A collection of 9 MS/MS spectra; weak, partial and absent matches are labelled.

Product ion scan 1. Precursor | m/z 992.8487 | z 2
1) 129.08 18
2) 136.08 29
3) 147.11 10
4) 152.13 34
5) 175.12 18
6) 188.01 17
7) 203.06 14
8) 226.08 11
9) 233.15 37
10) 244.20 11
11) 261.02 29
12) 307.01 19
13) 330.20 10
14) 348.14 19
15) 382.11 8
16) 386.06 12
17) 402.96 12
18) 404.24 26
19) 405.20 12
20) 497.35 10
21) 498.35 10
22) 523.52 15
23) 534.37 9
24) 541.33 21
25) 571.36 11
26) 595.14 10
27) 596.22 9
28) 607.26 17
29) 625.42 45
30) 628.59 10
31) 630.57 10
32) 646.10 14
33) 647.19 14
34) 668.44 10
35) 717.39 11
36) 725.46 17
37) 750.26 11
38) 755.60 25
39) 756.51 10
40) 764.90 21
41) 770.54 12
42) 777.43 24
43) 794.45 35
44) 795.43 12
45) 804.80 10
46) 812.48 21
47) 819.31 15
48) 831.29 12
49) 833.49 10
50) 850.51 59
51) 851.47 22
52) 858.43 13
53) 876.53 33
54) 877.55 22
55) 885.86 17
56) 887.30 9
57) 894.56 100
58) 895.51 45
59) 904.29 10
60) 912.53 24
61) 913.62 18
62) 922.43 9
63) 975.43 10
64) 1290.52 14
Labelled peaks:
ion	m/z
y1-H2O	129.08
y1	147.11
a2	233.15
b2	261.02
b3-H2O	330.20
b3	348.14
y4	404.24
y5	541.33
y7-H3PO4	725.46
y14-H3PO4++	770.54
y8-H3PO4	812.48
y14++	819.31
Best candidate: MESDS(+79.97)DSDKSS(+79.97)DHSGLK
Estimated probability: 40%
Other possibilities: MESDS(+79.97)DSDKS(+79.97)SDHSGLK (25%); MESDSDS(+79.97)DKSS(+79.97)DHSGLK (10%); MESDSDS(+79.97)DKS(+79.97)SDHSGLK (5%)

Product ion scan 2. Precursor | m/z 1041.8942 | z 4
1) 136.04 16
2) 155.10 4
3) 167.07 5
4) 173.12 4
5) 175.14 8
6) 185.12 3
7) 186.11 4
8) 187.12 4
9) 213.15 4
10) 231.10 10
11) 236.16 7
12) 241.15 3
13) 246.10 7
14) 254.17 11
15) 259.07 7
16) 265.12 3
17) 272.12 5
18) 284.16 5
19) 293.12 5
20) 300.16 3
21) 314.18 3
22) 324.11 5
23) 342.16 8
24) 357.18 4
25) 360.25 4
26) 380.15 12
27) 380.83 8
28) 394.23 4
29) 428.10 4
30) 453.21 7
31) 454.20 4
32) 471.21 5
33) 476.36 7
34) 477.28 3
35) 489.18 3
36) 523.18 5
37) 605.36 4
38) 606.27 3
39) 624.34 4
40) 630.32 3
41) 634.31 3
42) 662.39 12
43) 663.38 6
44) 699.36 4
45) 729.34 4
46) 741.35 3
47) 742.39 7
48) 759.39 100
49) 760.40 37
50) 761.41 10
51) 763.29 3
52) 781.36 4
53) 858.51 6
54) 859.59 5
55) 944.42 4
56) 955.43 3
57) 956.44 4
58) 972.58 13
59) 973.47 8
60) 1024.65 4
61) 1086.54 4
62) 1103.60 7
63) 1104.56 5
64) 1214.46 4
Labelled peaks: no ion series assigned
Best candidate: unknown

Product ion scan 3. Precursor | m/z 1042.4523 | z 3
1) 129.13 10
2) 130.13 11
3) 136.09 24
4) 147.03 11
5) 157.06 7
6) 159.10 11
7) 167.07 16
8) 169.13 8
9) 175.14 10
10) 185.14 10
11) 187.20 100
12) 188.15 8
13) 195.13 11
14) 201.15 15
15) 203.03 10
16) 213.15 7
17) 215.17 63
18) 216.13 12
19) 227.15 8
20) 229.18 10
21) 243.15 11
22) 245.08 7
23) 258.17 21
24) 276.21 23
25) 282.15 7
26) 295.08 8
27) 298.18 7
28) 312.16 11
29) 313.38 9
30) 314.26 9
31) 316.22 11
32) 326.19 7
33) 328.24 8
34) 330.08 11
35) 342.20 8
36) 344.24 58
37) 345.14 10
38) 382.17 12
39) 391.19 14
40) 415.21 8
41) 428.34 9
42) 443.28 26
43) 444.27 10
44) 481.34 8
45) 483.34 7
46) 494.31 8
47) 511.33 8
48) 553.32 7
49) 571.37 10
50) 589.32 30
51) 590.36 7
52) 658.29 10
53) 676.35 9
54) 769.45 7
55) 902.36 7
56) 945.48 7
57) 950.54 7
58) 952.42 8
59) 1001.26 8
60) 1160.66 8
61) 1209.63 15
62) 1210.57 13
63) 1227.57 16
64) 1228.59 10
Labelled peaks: no ion series assigned
Best candidate: unidentified

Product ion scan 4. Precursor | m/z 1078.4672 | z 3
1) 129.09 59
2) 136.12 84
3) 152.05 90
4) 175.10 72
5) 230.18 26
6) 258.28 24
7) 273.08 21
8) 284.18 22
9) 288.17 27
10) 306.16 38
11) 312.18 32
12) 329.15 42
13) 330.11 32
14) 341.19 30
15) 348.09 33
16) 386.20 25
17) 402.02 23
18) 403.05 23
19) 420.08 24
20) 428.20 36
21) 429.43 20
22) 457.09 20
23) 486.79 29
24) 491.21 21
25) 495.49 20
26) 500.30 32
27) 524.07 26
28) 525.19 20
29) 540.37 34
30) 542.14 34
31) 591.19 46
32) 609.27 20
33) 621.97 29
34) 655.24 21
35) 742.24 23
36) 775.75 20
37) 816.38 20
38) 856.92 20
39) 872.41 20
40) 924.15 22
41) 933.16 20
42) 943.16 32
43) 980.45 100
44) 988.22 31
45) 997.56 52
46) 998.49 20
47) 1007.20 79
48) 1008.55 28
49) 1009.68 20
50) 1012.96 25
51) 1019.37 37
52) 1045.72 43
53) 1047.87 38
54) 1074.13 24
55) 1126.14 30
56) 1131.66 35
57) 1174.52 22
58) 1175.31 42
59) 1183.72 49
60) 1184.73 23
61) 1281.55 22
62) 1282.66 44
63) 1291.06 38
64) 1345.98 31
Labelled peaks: no ion series assigned
Best candidate: no reliable match

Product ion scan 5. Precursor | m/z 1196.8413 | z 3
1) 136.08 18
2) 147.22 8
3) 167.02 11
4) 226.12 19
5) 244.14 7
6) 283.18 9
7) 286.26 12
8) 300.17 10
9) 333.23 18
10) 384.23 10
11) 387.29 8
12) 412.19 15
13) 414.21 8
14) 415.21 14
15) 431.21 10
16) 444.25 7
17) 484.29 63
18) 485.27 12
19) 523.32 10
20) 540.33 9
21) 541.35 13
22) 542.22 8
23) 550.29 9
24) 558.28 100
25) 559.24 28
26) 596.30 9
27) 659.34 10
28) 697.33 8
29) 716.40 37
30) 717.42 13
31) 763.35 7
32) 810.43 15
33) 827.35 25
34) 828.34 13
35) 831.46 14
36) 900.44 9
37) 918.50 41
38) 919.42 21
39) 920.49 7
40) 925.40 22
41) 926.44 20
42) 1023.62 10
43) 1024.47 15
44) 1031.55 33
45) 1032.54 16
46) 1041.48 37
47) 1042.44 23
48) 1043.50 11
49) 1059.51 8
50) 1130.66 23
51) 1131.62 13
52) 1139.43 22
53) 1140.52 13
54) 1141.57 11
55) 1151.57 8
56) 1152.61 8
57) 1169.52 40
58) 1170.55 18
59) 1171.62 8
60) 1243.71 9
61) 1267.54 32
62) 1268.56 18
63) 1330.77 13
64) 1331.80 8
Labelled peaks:
ion	m/z
y1	147.22
b2	286.26
y3	333.23
a3	387.29
b7-H3PO4++	414.21
b3	415.21
y4-NH3	444.25
b4-H3PO4	484.29
b4-H3PO4 iso1	485.27
y5-H2O	540.33
y5-NH3	541.35
y5	558.28
y5 iso1	559.24
y6	659.34
y7	716.40
b6	810.43
b7-H3PO4	827.35
b7-H3PO4 iso1	828.34
y8	831.46
y9-H2O	900.44
y9	918.50
y9 iso1	919.42
b7	925.40
b8	1024.47
y10	1031.55
y10 iso1	1032.54
b9-H3PO4	1041.48
b9-H3PO4 iso1	1042.44
y11	1130.66
y11 iso1	1131.62
b9	1139.43
b9 iso1	1140.52
b10-H3PO4	1169.52
b10-H3PO4 iso1	1170.55
y12	1243.71
b10	1267.54
b10 iso1	1268.56
y13	1330.77
y13 iso1	1331.80
Best candidate: REES(+79.97)PMDVDQPS(+79.97)PSAQDTQSIVISDGTPQGEK
Estimated probability: 80%
Other possibilities: REES(+79.97)PMDVDQPSPS(+79.97)AQDTQSIVISDGTPQGEK (10%); REES(+79.97)PMDVDQPSPSAQDT(+79.97)QSIVISDGTPQGEK (5%)

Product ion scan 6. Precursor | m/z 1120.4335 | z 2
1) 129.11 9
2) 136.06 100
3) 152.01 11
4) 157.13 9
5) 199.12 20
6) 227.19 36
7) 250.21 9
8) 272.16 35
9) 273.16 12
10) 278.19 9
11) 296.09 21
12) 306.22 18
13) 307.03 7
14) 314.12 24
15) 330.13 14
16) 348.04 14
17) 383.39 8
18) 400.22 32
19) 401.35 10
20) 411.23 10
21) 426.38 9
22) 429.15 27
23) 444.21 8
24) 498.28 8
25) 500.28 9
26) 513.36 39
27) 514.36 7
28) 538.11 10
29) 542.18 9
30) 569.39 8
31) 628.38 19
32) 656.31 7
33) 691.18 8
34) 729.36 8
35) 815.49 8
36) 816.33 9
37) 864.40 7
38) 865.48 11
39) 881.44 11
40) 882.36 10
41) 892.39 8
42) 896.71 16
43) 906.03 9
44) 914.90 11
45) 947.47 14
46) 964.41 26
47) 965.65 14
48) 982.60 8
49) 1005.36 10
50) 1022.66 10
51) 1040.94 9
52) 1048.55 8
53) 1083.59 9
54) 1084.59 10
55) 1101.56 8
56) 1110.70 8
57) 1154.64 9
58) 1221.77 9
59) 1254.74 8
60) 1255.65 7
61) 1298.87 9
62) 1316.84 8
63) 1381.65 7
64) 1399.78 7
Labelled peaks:
ion	m/z
y1-H2O	157.13
b2-H2O	199.12
y2	272.16
b3-H2O	296.09
b3	314.12
y3	400.22
y3 iso1	401.35
y4	513.36
y4 iso1	514.36
y5	628.38
y15++	816.33
y7-H2O	892.39
y17-H3PO4++	914.90
y10-H3PO4	1101.56
Best candidate: ESPES(+79.97)DTGSATTSS(+79.97)DDIKPR
Estimated probability: 15%
Other possibilities: ES(+79.97)PESDTGSATTSS(+79.97)DDIKPR (10%); ESPESDTGS(+79.97)ATTSS(+79.97)DDIKPR (10%); ESPESDT(+79.97)GSATTSS(+79.97)DDIKPR (10%)

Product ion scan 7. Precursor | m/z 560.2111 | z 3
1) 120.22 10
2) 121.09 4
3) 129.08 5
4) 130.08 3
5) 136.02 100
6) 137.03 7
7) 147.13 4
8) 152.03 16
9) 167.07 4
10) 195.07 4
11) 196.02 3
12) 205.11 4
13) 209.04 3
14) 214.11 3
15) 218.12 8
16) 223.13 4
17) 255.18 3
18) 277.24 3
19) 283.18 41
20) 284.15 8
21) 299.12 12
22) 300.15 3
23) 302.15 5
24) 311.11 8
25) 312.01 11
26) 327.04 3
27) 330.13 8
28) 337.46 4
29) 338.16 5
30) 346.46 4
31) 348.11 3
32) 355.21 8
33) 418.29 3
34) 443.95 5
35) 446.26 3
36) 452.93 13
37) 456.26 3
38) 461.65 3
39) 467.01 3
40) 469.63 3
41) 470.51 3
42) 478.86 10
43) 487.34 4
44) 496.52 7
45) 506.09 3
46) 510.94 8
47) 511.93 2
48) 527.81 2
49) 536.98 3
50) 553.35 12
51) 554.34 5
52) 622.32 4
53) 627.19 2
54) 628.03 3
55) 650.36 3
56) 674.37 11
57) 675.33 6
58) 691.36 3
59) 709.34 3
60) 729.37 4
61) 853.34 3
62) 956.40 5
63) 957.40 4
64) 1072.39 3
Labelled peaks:
ion	m/z
imm(F)	120.22
y1-H2O	129.08
imm(Y)	136.02
y1	147.13
y2	218.12
a2	283.18
b2	311.11
y6-H3PO4++ or y9-H3PO4+++	312.01
a3	446.26
y8-H2O++ or y13-H3PO4+++	478.86
y5	553.35
y6-H3PO4	622.32
y7-H3PO4	709.34
Best candidate: FYYSSGS(+79.97)SS(+79.97)PTHAK
Estimated probability: 30%
Other possibilities: FYYSS(+79.97)GSSS(+79.97)PTHAK (25%); FYYS(+79.97)SGSSS(+79.97)PTHAK (20%); FYYSSGSS(+79.97)S(+79.97)PTHAK (15%)

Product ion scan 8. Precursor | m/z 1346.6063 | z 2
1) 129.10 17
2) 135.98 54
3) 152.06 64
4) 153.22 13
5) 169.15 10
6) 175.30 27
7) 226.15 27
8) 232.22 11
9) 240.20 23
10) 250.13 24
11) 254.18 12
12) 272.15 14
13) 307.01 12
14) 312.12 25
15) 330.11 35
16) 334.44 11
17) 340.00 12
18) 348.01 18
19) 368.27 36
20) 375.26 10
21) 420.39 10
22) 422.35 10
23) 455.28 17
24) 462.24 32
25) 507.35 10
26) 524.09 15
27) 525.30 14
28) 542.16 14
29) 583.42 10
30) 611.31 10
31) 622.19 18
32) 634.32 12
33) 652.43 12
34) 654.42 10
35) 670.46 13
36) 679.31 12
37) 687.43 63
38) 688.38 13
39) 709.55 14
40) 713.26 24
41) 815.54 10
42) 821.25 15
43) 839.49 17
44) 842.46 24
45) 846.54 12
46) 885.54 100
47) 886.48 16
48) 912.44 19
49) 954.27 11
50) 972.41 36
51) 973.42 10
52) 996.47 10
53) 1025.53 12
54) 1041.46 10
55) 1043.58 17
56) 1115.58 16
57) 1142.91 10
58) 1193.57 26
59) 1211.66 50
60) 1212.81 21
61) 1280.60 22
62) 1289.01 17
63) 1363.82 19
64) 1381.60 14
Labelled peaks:
ion	m/z
y1	175.30
b4	368.27
y3	375.26
b5-NH3	422.35
y4	462.24
b7	654.42
y6	687.43
y6 iso1	688.38
y8	885.54
y8 iso1	886.48
b9	912.44
y9	972.41
y9 iso1	973.42
y10-H2O	1025.53
b10	1041.46
y10	1043.58
y12	1211.66
y12 iso1	1212.81
y13-H3PO4	1280.60
Best candidate: AKPAAQSEEETATS(+79.97)PAASPTPQSAER
Estimated probability: 85%
Other possibilities: AKPAAQSEEETAT(+79.97)SPAASPTPQSAER (10%)

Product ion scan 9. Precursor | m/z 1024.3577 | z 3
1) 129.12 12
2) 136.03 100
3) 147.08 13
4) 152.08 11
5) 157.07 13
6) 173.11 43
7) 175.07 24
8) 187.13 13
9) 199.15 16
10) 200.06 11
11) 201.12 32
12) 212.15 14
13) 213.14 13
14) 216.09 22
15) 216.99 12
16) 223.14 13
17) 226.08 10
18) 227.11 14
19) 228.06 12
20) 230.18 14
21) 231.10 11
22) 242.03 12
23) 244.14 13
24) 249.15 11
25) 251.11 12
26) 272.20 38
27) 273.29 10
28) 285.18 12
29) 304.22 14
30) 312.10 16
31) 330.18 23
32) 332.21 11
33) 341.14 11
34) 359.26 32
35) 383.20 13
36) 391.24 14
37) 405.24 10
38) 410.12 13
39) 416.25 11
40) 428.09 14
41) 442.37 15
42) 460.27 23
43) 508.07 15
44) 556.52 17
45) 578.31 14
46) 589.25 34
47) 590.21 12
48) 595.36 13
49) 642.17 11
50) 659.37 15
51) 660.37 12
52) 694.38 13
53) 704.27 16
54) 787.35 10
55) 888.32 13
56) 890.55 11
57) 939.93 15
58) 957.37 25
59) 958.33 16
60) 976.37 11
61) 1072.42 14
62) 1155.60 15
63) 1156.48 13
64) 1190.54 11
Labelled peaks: no ion series assigned
Best candidate: no reliable match

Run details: Sample origin: Mus musculus. What were the spectra measured on? Orbitrap Fusion Lumos. Low-resolution MS/MS; allow 0.5 m/z on fragment masses.